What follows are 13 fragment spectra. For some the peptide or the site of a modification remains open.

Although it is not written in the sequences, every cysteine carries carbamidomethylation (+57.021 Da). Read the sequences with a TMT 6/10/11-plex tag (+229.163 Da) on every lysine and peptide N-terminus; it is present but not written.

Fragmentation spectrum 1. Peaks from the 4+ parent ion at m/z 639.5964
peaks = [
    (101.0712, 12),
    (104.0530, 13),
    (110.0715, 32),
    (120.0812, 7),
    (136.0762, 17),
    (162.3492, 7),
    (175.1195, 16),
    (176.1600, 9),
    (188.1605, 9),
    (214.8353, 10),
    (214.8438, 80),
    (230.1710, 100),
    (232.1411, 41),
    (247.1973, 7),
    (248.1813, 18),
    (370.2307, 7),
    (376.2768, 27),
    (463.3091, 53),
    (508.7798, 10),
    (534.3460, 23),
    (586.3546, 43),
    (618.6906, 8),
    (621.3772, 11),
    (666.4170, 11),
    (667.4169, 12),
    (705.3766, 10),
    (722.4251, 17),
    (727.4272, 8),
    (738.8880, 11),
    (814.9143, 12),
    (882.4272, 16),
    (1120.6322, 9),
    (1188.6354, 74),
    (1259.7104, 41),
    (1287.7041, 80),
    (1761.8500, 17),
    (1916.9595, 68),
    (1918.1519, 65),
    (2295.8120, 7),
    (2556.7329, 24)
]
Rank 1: SHLVHGSSPGVMGTSVATSASK - 90%
Error: -0.6 ppm; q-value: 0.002; Residues the ladder does not order: S1-V4, H5-G10, M12-A17
Peaks accounted for:
* 104.05 = M immonium
* 110.07 = H immonium
* 230.17 = whole tag
* 376.28 = y1
* 463.31 = y2
* 508.78 = b8-H2O^2
* 534.35 = y3
* 621.38 = y4
* 666.42 = b4
* 722.43 = y5
* 1188.64 = b10
* 1259.71 = a11
* 1287.70 = b11

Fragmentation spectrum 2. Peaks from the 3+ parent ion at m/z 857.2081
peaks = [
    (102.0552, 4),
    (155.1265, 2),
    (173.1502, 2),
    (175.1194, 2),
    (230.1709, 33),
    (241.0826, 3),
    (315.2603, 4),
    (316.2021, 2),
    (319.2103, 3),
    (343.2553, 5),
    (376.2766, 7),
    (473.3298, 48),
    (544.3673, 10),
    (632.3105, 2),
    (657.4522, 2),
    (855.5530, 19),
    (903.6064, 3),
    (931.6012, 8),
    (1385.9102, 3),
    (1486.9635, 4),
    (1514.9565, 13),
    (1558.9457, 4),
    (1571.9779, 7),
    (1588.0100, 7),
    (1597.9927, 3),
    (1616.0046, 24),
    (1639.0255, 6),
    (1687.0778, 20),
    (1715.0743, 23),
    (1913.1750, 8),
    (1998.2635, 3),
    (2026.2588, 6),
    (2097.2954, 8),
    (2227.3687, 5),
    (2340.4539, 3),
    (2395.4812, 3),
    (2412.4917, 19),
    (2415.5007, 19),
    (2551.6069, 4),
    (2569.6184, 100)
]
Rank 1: LGSSKPKETVPTLAPK - 99%
Error: -0.1 ppm; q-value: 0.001; Residues the ladder does not order: G2-K5, P6-K7, P11-T12
Peaks accounted for:
* 102.06 = E immonium
* 230.17 = whole tag
* 315.26 = a1
* 343.26 = b1
* 376.28 = y1
* 473.33 = y2
* 544.37 = y3
* 657.45 = y4
* 855.55 = y6
* 903.61 = a5
* 931.60 = b5
* 1385.91 = b7
* 1486.96 = a8
* 1514.96 = b8
* 1588.01 = a9
* 1597.99 = b9-H2O
* 1616.00 = b9
* 1639.03 = y11
* 1687.08 = a10
* 1715.07 = b10
* 1913.18 = b12
* 1998.26 = a13
* 2026.26 = b13
* 2097.30 = b14
* 2227.37 = y15
* 2569.62 = precursor

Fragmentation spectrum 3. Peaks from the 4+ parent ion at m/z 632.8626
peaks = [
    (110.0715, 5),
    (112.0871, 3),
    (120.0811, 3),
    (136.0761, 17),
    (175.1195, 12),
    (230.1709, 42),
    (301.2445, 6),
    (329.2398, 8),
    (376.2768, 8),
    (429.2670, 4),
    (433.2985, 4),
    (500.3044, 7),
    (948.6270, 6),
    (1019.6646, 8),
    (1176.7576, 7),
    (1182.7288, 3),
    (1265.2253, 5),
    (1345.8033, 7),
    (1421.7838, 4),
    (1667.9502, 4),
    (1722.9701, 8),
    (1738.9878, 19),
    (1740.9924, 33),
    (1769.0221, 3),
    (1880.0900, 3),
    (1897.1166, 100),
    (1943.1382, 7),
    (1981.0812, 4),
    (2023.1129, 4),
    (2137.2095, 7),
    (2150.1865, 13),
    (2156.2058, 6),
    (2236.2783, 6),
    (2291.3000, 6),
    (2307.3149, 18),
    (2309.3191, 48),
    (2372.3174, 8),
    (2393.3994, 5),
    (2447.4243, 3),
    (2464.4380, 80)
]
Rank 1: VISMQKGGNM(+15.99)KEVFTR - 30%; else VISM(+15.99)QKGGNMKEVFTR - 30%
Peaks accounted for (best match):
* 112.09 = R-NH3 immonium
* 120.08 = F immonium
* 175.12 = y1
* 230.17 = whole tag
* 301.24 = a1
* 329.24 = b1
* 1722.97 = y11-H2O
* 1740.99 = y11
* 1943.14 = b12-CH4SO
* 2023.11 = y14-CH4SO
* 2236.28 = b14-NH3

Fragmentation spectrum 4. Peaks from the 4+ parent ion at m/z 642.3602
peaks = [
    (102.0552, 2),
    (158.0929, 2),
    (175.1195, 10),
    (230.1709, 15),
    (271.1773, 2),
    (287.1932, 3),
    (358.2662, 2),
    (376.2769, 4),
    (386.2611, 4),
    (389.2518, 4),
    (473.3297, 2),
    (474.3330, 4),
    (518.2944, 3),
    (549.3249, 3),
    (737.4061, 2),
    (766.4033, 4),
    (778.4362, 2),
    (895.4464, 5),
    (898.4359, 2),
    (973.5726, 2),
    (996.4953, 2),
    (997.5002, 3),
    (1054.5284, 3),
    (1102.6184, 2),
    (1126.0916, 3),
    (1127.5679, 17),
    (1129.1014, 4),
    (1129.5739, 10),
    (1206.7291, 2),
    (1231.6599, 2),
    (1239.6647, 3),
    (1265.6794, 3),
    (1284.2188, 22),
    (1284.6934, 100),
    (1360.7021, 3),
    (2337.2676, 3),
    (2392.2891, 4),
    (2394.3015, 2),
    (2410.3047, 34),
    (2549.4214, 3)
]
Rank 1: EKQEEEEAKCLEK - 90%
Error: -0.6 ppm; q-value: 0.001; Residues the ladder does not order: E1-E4, A8-K9, C10-E12
Peaks accounted for:
* 102.06 = E immonium
* 230.17 = whole tag
* 358.27 = y1-H2O
* 376.28 = y1
* 778.44 = y4
* 973.57 = b4
* 1102.62 = b5
* 1206.73 = y6
* 1231.66 = b6
* 1360.70 = b7

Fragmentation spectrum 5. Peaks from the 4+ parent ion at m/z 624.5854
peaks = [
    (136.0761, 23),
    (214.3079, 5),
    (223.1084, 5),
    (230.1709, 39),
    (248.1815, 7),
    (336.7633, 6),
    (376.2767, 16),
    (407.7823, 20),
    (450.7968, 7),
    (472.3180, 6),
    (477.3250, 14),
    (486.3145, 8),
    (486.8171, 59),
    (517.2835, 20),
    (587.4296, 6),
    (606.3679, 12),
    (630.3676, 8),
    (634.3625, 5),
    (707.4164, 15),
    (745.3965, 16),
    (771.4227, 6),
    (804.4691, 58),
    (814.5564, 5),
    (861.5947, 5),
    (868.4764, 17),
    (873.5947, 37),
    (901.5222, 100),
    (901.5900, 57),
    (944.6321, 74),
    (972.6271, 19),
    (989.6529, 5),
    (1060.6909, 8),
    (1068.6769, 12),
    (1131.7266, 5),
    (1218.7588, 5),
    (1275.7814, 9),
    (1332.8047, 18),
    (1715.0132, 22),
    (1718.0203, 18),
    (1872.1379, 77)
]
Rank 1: SAEIDSDDTGGSAAQKQK - 99%
Error: +0.2 ppm; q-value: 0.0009; Residues the ladder does not order: S1-E3, S6-T9, K16-Q17
Peaks accounted for:
* 230.17 = whole tag
* 376.28 = y1
* 486.82 = y4-NH3^2
* 517.28 = b3
* 630.37 = b4
* 745.40 = b5
* 861.59 = y3
* 972.63 = y4-NH3
* 989.65 = y4
* 1060.69 = y5
* 1131.73 = y6
* 1218.76 = y7
* 1275.78 = y8
* 1332.80 = y9

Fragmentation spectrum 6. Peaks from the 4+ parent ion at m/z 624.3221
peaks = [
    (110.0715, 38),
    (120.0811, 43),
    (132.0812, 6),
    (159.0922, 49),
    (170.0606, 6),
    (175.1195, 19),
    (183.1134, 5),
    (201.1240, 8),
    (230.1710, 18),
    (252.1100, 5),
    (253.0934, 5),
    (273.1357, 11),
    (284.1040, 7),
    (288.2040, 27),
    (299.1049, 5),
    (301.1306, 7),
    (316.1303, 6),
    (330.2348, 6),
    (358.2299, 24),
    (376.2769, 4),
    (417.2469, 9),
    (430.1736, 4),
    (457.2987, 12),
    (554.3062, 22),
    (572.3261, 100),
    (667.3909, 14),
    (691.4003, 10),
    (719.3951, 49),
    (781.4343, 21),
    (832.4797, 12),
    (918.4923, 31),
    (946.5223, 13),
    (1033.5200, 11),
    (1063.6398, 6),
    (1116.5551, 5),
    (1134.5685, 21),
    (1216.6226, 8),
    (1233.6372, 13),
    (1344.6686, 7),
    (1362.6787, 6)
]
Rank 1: QVDFLNWEVTDHNLHELR - 99%
Error: -0.4 ppm; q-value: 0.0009; Residues the ladder does not order: none
Peaks accounted for:
* 110.07 = H immonium
* 120.08 = F immonium
* 159.09 = W immonium
* 175.12 = y1
* 183.11 = int VT-H2O
* 201.12 = int VT
* 230.17 = whole tag
* 252.11 = int HN
* 253.09 = int DH
* 273.14 = int NW-CO
* 288.20 = y2
* 301.13 = int NW
* 316.13 = int WE
* 330.23 = a1
* 358.23 = b1
* 417.25 = y3
* 430.17 = int NWE
* 457.30 = b2
* 554.31 = y4
* 572.33 = b3
* 667.39 = y5
* 691.40 = a4
* 719.40 = b4
* 781.43 = y6
* 832.48 = b5
* 918.49 = y7
* 946.52 = b6
* 1033.52 = y8
* 1116.56 = y9-H2O
* 1134.57 = y9
* 1233.64 = y10
* 1344.67 = y11-H2O
* 1362.68 = y11

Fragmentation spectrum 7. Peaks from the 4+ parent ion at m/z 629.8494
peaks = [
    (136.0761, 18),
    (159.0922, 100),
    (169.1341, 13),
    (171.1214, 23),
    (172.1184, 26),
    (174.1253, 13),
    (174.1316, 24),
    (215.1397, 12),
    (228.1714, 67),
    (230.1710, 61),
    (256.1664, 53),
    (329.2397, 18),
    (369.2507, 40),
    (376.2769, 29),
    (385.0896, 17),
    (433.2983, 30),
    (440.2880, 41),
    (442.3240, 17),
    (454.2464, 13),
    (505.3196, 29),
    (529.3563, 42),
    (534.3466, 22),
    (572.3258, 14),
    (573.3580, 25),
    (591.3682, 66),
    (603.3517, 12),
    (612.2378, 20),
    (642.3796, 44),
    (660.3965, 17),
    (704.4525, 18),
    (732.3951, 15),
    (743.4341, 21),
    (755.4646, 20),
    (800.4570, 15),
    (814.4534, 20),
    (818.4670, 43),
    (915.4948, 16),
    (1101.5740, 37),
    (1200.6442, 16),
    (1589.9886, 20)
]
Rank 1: VLSMTGVGQTLVWCLHKE - 99%
Error: -0.5 ppm; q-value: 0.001; Residues the ladder does not order: T5-G6, V7-L11, K17-E18
Peaks accounted for:
* 159.09 = W immonium
* 230.17 = whole tag
* 329.24 = b1
* 442.32 = b2
* 505.32 = y2
* 529.36 = b3
* 642.38 = y3
* 660.40 = b4
* 743.43 = b5-H2O
* 755.46 = y4
* 800.46 = b6-H2O
* 818.47 = b6
* 915.49 = y5
* 1101.57 = y6
* 1200.64 = y7

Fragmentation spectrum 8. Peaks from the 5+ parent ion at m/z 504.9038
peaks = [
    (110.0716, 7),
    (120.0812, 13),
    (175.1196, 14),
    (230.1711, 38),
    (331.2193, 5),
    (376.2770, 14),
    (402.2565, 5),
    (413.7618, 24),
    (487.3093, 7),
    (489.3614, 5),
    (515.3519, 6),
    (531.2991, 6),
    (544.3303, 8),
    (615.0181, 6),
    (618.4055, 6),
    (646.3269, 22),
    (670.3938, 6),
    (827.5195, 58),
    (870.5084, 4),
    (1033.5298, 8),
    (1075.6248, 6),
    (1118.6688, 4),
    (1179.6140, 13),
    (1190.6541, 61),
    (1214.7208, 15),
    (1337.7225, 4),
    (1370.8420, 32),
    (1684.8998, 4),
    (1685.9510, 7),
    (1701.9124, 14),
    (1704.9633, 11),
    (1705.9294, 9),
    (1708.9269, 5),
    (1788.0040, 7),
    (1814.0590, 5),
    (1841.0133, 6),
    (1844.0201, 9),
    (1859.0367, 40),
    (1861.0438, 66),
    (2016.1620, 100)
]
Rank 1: ALVYGHHGDPAKVVELK - 90%
Error: -0.3 ppm; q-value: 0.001; Residues the ladder does not order: A1-H6, H7-D9, P10-K12
Peaks accounted for:
* 110.07 = H immonium
* 230.17 = whole tag
* 376.28 = y1
* 489.36 = y2
* 618.41 = y3
* 870.51 = b6
* 1179.61 = b9
* 1704.96 = b12

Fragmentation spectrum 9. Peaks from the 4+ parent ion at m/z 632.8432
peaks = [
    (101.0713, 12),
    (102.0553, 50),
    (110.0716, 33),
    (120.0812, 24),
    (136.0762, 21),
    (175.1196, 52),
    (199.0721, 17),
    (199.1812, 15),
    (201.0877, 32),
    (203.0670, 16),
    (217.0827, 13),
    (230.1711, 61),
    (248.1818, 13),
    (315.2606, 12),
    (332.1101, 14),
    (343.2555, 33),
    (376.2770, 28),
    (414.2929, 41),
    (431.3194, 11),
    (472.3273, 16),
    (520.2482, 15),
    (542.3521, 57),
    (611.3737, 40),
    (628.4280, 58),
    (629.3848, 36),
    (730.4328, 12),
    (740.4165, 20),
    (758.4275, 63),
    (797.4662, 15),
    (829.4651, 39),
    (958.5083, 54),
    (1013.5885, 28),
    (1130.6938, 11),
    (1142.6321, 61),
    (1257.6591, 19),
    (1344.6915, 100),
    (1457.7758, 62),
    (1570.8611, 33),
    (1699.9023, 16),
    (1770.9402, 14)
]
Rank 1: IAQSEAELISDEAQADLALRR - 99%
Error: -0.3 ppm; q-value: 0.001; Residues the ladder does not order: A13-D16, L17-R20
Peaks accounted for:
* 101.07 = Q immonium
* 102.06 = E immonium
* 175.12 = y1
* 199.07 = int SE-H2O
* 201.09 = int EA
* 203.07 = int SD
* 217.08 = int SE
* 230.17 = whole tag
* 315.26 = a1
* 332.11 = int SDE
* 343.26 = b1
* 414.29 = b2
* 542.35 = b3
* 611.37 = b4-H2O
* 628.43 = y5
* 629.38 = b4
* 730.43 = a5
* 740.42 = b5-H2O
* 758.43 = b5
* 797.47 = y7-NH3
* 829.47 = b6
* 958.51 = b7
* 1013.59 = y9
* 1142.63 = y10
* 1257.66 = y11
* 1344.69 = y12
* 1457.78 = y13
* 1570.86 = y14
* 1699.90 = y15
* 1770.94 = y16

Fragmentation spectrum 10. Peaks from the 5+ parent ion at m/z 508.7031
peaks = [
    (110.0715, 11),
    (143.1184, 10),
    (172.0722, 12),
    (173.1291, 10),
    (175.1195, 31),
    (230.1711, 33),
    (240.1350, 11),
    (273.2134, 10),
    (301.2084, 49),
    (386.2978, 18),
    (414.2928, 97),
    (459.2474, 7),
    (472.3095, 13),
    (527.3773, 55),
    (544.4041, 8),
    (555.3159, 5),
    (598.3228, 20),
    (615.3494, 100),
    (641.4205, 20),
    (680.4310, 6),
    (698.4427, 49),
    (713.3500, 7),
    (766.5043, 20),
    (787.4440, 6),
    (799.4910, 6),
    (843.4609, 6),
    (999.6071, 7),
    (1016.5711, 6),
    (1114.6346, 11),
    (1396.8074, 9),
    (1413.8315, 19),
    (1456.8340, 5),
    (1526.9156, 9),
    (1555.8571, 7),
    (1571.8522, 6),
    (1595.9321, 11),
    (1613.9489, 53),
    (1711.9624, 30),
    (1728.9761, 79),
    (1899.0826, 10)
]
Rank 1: AILNGIDSINKVLDHFRR - 99%
Error: -0.4 ppm; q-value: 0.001; Residues the ladder does not order: N10-K11, L13-D14, H15-R17
Peaks accounted for:
* 110.07 = H immonium
* 172.07 = int NG
* 175.12 = y1
* 230.17 = whole tag
* 273.21 = a1
* 301.21 = b1
* 386.30 = a2
* 414.29 = b2
* 472.31 = int NK
* 527.38 = b3
* 598.32 = y4-NH3
* 615.35 = y4
* 641.42 = b4
* 680.43 = b5-H2O
* 698.44 = b5
* 713.35 = y5-NH3
* 799.49 = b11^2
* 843.46 = y6
* 1396.81 = y9-NH3
* 1413.83 = y9
* 1526.92 = y10
* 1595.93 = y11-H2O
* 1613.95 = y11
* 1711.96 = y12-NH3
* 1728.98 = y12
* 1899.08 = y14

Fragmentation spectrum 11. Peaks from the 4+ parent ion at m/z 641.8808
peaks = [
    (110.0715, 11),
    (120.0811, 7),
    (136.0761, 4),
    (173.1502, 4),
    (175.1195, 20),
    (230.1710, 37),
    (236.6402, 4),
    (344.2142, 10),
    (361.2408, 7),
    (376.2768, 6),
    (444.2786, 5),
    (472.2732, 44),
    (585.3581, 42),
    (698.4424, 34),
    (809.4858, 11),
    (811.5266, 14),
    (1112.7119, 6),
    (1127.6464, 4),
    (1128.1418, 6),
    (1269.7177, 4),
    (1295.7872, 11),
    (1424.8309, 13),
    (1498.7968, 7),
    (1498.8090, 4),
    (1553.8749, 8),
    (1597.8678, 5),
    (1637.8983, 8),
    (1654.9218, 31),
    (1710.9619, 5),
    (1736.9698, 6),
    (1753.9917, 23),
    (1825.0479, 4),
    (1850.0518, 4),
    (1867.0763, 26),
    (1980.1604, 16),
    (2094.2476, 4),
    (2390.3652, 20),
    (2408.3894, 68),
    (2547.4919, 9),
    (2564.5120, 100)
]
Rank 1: NQLLLVTEEKENYKR - 99%
Error: -0.0 ppm; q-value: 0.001; Residues the ladder does not order: K10-E11, N12-K14
Peaks accounted for:
* 136.08 = Y immonium
* 175.12 = y1
* 230.17 = whole tag
* 344.21 = b1
* 444.28 = a2
* 472.27 = b2
* 585.36 = b3
* 698.44 = b4
* 809.49 = y4
* 811.53 = b5
* 1295.79 = y6
* 1424.83 = y7
* 1553.87 = y8
* 1637.90 = y9-NH3
* 1654.92 = y9
* 1736.97 = y10-NH3
* 1753.99 = y10
* 1850.05 = y11-NH3
* 1867.08 = y11
* 1980.16 = y12
* 2564.51 = precursor

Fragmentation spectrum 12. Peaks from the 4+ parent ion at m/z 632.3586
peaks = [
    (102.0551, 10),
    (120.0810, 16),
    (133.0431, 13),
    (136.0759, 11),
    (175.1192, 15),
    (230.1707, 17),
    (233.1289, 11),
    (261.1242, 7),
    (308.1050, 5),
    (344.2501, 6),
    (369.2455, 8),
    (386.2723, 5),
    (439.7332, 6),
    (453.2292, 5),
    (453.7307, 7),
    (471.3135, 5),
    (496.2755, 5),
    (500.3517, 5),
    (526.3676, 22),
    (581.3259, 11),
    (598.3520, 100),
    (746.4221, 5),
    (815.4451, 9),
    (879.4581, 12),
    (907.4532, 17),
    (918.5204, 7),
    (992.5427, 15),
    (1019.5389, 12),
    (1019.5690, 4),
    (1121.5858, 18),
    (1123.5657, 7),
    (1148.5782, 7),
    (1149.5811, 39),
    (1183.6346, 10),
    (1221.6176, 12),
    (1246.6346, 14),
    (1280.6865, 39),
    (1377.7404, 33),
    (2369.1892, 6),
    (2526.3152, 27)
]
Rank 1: QIPAAQEQPFIVSNQNKR - 60%
Peaks accounted for:
* 102.06 = E immonium
* 120.08 = F immonium
* 175.12 = y1
* 230.17 = whole tag
* 471.31 = b2
* 1019.57 = y16-H2O^2

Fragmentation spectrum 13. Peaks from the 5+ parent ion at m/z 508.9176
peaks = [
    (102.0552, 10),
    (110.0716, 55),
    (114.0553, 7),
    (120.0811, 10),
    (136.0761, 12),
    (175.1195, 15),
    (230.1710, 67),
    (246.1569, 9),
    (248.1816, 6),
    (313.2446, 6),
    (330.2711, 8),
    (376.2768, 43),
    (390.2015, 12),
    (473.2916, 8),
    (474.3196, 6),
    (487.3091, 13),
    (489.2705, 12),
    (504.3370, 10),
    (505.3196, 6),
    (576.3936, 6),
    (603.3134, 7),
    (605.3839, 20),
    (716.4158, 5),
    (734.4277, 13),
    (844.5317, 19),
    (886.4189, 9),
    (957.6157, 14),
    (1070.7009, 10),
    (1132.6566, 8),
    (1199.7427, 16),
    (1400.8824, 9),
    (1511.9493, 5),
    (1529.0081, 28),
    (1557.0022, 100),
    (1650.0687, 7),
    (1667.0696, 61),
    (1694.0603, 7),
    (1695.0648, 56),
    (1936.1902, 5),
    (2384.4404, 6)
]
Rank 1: KQEILEKHIETQK - 99%
Error: +0.3 ppm; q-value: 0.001; Residues the ladder does not order: K1-E3
Peaks accounted for:
* 102.06 = E immonium
* 110.07 = H immonium
* 230.17 = whole tag
* 376.28 = y1
* 487.31 = y2-NH3
* 504.34 = y2
* 505.32 = precursor-H2O^5
* 605.38 = y3
* 716.42 = y4-H2O
* 734.43 = y4
* 844.53 = b3
* 957.62 = b4
* 1070.70 = b5
* 1199.74 = b6
* 1529.01 = a7
* 1557.00 = b7
* 1694.06 = b8
* 1936.19 = b10

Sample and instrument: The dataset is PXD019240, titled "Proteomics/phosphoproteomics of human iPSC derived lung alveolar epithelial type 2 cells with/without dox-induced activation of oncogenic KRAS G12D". Derived from Homo sapiens. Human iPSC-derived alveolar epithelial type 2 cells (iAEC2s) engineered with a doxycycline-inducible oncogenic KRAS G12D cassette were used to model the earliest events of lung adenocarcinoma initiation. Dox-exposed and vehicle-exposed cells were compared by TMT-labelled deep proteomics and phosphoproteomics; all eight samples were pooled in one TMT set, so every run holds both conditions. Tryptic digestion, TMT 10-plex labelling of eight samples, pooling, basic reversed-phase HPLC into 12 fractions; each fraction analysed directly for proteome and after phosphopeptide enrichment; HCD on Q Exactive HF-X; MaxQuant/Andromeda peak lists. Proteolytic enzyme: trypsin. These spectra were measured on Q Exactive HF-X. Fragments with a clear isotope pattern were recalculated as singly charged ions.